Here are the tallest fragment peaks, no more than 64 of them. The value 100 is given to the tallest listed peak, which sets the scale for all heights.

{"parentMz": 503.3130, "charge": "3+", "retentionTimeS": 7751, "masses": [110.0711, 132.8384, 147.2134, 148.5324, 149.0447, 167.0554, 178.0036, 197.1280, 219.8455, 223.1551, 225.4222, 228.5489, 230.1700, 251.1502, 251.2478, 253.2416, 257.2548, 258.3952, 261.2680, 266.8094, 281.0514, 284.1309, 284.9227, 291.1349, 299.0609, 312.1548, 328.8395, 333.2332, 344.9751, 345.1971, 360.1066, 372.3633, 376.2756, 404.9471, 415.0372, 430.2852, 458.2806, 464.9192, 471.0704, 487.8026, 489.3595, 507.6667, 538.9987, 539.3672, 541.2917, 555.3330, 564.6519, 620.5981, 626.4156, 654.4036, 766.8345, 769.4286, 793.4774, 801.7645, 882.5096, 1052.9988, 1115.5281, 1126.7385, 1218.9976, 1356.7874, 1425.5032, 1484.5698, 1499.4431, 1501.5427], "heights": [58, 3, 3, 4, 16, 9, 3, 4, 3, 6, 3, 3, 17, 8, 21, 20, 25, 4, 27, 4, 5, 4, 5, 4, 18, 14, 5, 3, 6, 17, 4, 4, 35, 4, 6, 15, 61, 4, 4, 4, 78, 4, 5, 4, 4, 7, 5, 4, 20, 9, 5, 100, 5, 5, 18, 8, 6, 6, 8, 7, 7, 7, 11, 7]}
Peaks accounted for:
y1 376.2756
y2 489.3595
y3 626.4156
b1 345.1971
b2 458.2806
b3 555.3330
b4 654.4036
b5 769.4286
b6 882.5096
a2 430.2852
PV internal 197.1280
LH-28 internal 223.1551
LH internal 251.1502
PVD internal 312.1548
imm H 110.0711
tag ion 230.1700
Matches: {"(tmt)-DLPVDLHIK(tmt)": 0.99}
Theoretical neutral mass: 1506.9176 Da; Error: -0.3 ppm; Taxon: Mytilus galloprovincialis; Precursor neutral mass: 1506.917 Da; Residues the ladder does not order: none

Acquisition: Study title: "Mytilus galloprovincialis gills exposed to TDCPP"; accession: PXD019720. The origin of the sample is Mytilus galloprovincialis. Sample details: run type: fraction series; material: gills; mixed conditions: control, solvent control (acetone) and TDCPP 10 µg/L at 7 and 28 days; extract: high pH reversed-phase peptide fraction; fraction: fraction 5. The peptides come from proteins digested with trypsin. Acquisition was done on LTQ Orbitrap Elite.